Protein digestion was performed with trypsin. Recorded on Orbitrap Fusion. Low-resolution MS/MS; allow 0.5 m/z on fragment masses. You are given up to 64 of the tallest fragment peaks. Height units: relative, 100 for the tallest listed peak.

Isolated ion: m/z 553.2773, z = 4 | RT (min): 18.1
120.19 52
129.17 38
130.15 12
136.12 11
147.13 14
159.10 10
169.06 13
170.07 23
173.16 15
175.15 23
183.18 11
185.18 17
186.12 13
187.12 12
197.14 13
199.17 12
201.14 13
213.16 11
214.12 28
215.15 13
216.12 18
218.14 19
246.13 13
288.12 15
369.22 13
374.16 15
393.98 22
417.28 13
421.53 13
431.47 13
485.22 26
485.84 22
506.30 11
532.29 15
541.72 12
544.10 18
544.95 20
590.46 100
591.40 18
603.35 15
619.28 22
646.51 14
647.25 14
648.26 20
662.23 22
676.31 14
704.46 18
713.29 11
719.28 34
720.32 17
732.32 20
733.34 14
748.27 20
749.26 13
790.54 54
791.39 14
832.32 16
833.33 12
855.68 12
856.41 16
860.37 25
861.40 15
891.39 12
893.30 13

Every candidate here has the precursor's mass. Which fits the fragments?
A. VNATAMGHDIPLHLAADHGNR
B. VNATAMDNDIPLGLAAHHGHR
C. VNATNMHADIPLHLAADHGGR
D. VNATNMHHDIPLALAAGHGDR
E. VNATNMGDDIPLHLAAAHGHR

VNATNMGDDIPLHLAAAHGHR, choice E. b and y ions matched: 5 for A, 9 for B, 8 for C, 6 for D and 18 for E.

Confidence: almost certain
Peak identities: y11(2+) 590.46, y15(2+) 790.54, y7 719.28, b2 214.12, y1 175.15, y6 648.26, y13(2+) or y20(3+) 704.46, y7 M+1 720.32, y8 832.32, y3 369.22, y10(2+) 541.72, y4 506.30